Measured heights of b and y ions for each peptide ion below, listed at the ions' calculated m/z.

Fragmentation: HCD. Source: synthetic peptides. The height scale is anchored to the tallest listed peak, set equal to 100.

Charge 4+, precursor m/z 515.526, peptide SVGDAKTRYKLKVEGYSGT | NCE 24
	Peak: 120.066 / 40 (y(1))
	Peak: 177.087 / 10 (y(2))
	Peak: 187.108 / 35 (b(2))
	Peak: 599.328 / 20 (b(16)+++)
	Peak: 624.999 / 30 (y(17)+++)
	Peak: 628.339 / 40 (b(17)+++)
	Peak: 647.346 / 100 (b(18)+++)

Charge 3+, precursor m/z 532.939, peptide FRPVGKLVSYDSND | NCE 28
	Peak: 134.045 / 33 (y(1))
	Peak: 248.088 / 9 (y(2))
	Peak: 279.163 / 1 (b(5)++)
	Peak: 304.177 / 17 (b(2))
	Peak: 335.120 / 1 (y(3))
	Peak: 343.211 / 3 (b(6)++)
	Peak: 399.753 / 13 (b(7)++)
	Peak: 449.287 / 44 (b(8)++)
	Peak: 492.803 / 18 (b(9)++)
	Peak: 500.298 / 9 (b(4))
	Peak: 557.319 / 5 (b(5))
	Peak: 574.335 / 26 (b(10)++)
	Peak: 631.848 / 100 (b(11)++)
	Peak: 675.364 / 17 (b(12)++)
	Peak: 685.414 / 9 (b(6))
	Peak: 732.386 / 21 (b(13)++)
	Peak: 798.498 / 5 (b(7))
	Peak: 897.567 / 3 (b(8))
	Peak: 984.599 / 2 (b(9))

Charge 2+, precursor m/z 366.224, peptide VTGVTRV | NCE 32
	Peak: 118.086 / 1 (y(1))
	Peak: 201.123 / 12 (b(2))
	Peak: 258.145 / 4 (b(3))
	Peak: 274.187 / 2 (y(2))
	Peak: 357.213 / 1 (b(4))
	Peak: 375.235 / 18 (y(3))
	Peak: 474.303 / 11 (y(4))
	Peak: 531.325 / 100 (y(5))
	Peak: 614.362 / 5 (b(6))
	Peak: 632.373 / 78 (y(6))

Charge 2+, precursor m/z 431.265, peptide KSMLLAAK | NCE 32
	Peak: 147.113 / 75 (y(1))
	Peak: 216.134 / 9 (b(2))
	Peak: 218.150 / 30 (y(2))
	Peak: 289.187 / 32 (y(3))
	Peak: 358.212 / 9 (b(7)++)
	Peak: 402.271 / 25 (y(4))
	Peak: 460.259 / 5 (b(4))
	Peak: 515.355 / 18 (y(5))
	Peak: 573.343 / 7 (b(5))
	Peak: 644.380 / 7 (b(6))
	Peak: 646.396 / 34 (y(6))
	Peak: 715.417 / 14 (b(7))
	Peak: 733.428 / 100 (y(7))

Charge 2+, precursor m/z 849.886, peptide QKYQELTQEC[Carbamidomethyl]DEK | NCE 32
	Peak: 147.113 / 22 (y(1))
	Peak: 257.161 / 16 (b(2))
	Peak: 276.155 / 41 (y(2))
	Peak: 391.182 / 21 (y(3))
	Peak: 420.224 / 46 (b(3))
	Peak: 548.283 / 4 (b(4))
	Peak: 551.213 / 50 (y(4))
	Peak: 680.256 / 42 (y(5))
	Peak: 785.856 / 27 (y(12)++)
	Peak: 808.314 / 34 (y(6))
	Peak: 909.362 / 100 (y(7))
	Peak: 1022.446 / 74 (y(8))
	Peak: 1148.558 / 3 (b(9))
	Peak: 1151.489 / 63 (y(9))
	Peak: 1279.547 / 34 (y(10))
	Peak: 1442.610 / 63 (y(11))

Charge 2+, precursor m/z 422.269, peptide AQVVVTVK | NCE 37
	Peak: 147.113 / 57 (y(1))
	Peak: 200.103 / 100 (b(2))
	Peak: 246.181 / 45 (y(2))
	Peak: 299.171 / 11 (b(3))
	Peak: 347.229 / 75 (y(3))
	Peak: 398.240 / 1 (b(4))
	Peak: 446.297 / 42 (y(4))
	Peak: 545.366 / 30 (y(5))
	Peak: 644.434 / 23 (y(6))

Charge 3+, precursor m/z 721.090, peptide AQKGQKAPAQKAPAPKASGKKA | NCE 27
	Peak: 200.103 / 11 (b(2))
	Peak: 218.150 / 14 (y(2))
	Peak: 328.198 / 4 (b(3))
	Peak: 385.219 / 2 (b(4))
	Peak: 393.745 / 2 (y(8)++)
	Peak: 477.790 / 12 (y(10)++)
	Peak: 490.298 / 2 (y(5))
	Peak: 513.309 / 14 (y(11)++)
	Peak: 568.830 / 24 (b(11)++)
	Peak: 577.356 / 4 (y(12)++)
	Peak: 604.349 / 100 (b(12)++)
	Peak: 641.373 / 6 (b(6))
	Peak: 652.875 / 3 (b(13)++)
	Peak: 688.394 / 11 (b(14)++)
	Peak: 712.410 / 6 (b(7))
	Peak: 725.430 / 10 (y(15)++)
	Peak: 760.949 / 7 (y(16)++)
	Peak: 786.483 / 9 (y(8))
	Peak: 809.463 / 2 (b(8))
	Peak: 824.996 / 6 (y(17)++)
	Peak: 836.486 / 3 (b(17)++)
	Peak: 880.002 / 3 (b(18)++)
	Peak: 880.500 / 7 (b(9))
	Peak: 889.026 / 3 (y(18)++)
	Peak: 917.536 / 31 (y(19)++)
	Peak: 954.573 / 61 (y(10))
	Peak: 972.560 / 22 (b(20)++)
	Peak: 981.584 / 13 (y(20)++)
	Peak: 1025.610 / 15 (y(11))
	Peak: 1207.691 / 3 (b(12))

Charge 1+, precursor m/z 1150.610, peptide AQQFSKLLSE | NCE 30
	Peak: 200.103 / 20 (b(2))
	Peak: 328.162 / 55 (b(3))
	Peak: 475.230 / 34 (b(4))
	Peak: 562.262 / 26 (b(5))
	Peak: 589.356 / 33 (y(5))
	Peak: 676.388 / 26 (y(6))
	Peak: 690.357 / 20 (b(6))
	Peak: 803.441 / 100 (b(7))
	Peak: 823.456 / 8 (y(7))
	Peak: 916.525 / 53 (b(8))
	Peak: 951.515 / 5 (y(8))
	Peak: 1003.557 / 14 (b(9))

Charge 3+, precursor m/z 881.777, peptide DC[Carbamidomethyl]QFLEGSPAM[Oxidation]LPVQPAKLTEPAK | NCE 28
	Peak: 147.113 / 12 (y(1))
	Peak: 218.150 / 2 (y(2))
	Peak: 276.065 / 63 (b(2))
	Peak: 315.203 / 63 (y(3))
	Peak: 404.123 / 100 (b(3))
	Peak: 444.245 / 10 (y(4))
	Peak: 545.293 / 7 (y(5))
	Peak: 551.192 / 88 (b(4))
	Peak: 639.874 / 24 (y(12)++)
	Peak: 658.377 / 7 (y(6))
	Peak: 664.276 / 17 (b(5))
	Peak: 696.417 / 7 (y(13)++)
	Peak: 769.934 / 10 (y(14)++)
	Peak: 793.319 / 10 (b(6))
	Peak: 853.979 / 63 (y(16)++)
	Peak: 897.495 / 15 (y(17)++)
	Peak: 926.006 / 56 (y(18)++)
	Peak: 937.372 / 5 (b(8))
	Peak: 954.562 / 51 (y(9))
	Peak: 990.527 / 54 (y(19)++)
	Peak: 1047.069 / 29 (y(20)++)
	Peak: 1082.620 / 10 (y(10))
	Peak: 1120.603 / 20 (y(21)++)
	Peak: 1184.633 / 7 (y(22)++)
	Peak: 1213.590 / 7 (b(22)++)
	Peak: 1278.742 / 95 (y(12))
	Peak: 1391.826 / 12 (y(13))
	Peak: 1538.861 / 5 (y(14))

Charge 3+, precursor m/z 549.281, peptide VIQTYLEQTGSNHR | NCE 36
	Peak: 175.119 / 38 (y(1))
	Peak: 213.160 / 36 (b(2))
	Peak: 257.130 / 2 (y(4)++)
	Peak: 285.641 / 6 (y(5)++)
	Peak: 312.178 / 18 (y(2))
	Peak: 336.165 / 8 (y(6)++)
	Peak: 341.218 / 10 (b(3))
	Peak: 400.194 / 4 (y(7)++)
	Peak: 426.221 / 14 (y(3))
	Peak: 442.266 / 4 (b(4))
	Peak: 464.715 / 9 (y(8)++)
	Peak: 513.253 / 20 (y(4))
	Peak: 521.257 / 14 (y(9)++)
	Peak: 570.274 / 89 (y(5))
	Peak: 602.789 / 7 (y(10)++)
	Peak: 605.329 / 2 (b(5))
	Peak: 653.313 / 14 (y(11)++)
	Peak: 671.322 / 100 (y(6))
	Peak: 717.342 / 4 (y(12)++)
	Peak: 799.381 / 79 (y(7))
	Peak: 928.423 / 83 (y(8))
	Peak: 1041.507 / 40 (y(9))
	Peak: 1204.571 / 23 (y(10))
	Peak: 1305.618 / 8 (y(11))

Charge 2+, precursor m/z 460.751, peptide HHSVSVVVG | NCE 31
	Peak: 175.108 / 46 (y(2))
	Peak: 274.632 / 5 (b(5)++)
	Peak: 275.125 / 35 (b(2))
	Peak: 324.167 / 8 (b(6)++)
	Peak: 362.157 / 4 (b(3))
	Peak: 373.701 / 7 (b(7)++)
	Peak: 461.226 / 100 (b(4))
	Peak: 548.258 / 20 (b(5))
	Peak: 647.326 / 81 (b(6))
	Peak: 746.394 / 60 (b(7))

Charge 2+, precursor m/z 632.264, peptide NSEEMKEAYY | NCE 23
	Peak: 182.081 / 100 (y(1))
	Peak: 202.082 / 34 (b(2))
	Peak: 331.125 / 7 (b(3))
	Peak: 345.145 / 42 (y(2))
	Peak: 673.319 / 17 (y(5))
	Peak: 804.360 / 26 (y(6))
	Peak: 848.345 / 15 (b(7))
	Peak: 919.383 / 82 (b(8))
	Peak: 933.402 / 41 (y(7))
	Peak: 1062.445 / 46 (y(8))
	Peak: 1082.446 / 85 (b(9))

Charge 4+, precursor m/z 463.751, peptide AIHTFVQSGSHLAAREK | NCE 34
	Peak: 147.113 / 19 (y(1))
	Peak: 185.128 / 4 (b(2))
	Peak: 252.150 / 1 (y(4)++)
	Peak: 276.155 / 4 (y(2))
	Peak: 285.655 / 2 (b(5)++)
	Peak: 287.669 / 2 (y(5)++)
	Peak: 322.187 / 29 (b(3))
	Peak: 323.514 / 2 (y(9)+++)
	Peak: 335.190 / 1 (b(6)++)
	Peak: 344.211 / 4 (y(6)++)
	Peak: 352.525 / 4 (y(10)+++)
	Peak: 399.219 / 2 (b(7)++)
	Peak: 412.741 / 34 (y(7)++)
	Peak: 423.235 / 34 (b(4))
	Peak: 432.257 / 6 (y(3))
	Peak: 456.257 / 15 (y(8)++)
	Peak: 484.767 / 25 (y(9)++)
	Peak: 503.294 / 24 (y(4))
	Peak: 526.283 / 6 (b(15)+++)
	Peak: 528.283 / 100 (y(10)++)
	Peak: 556.625 / 1 (y(15)+++)
	Peak: 570.303 / 40 (b(5))
	Peak: 574.331 / 85 (y(5))
	Peak: 592.313 / 15 (y(11)++)
	Peak: 641.847 / 2 (y(12)++)
	Peak: 669.372 / 21 (b(6))
	Peak: 687.415 / 48 (y(6))
	Peak: 797.430 / 1 (b(7))
	Peak: 824.474 / 7 (y(7))
	Peak: 911.506 / 2 (y(8))
	Peak: 968.527 / 4 (y(9))
	Peak: 1055.559 / 2 (y(10))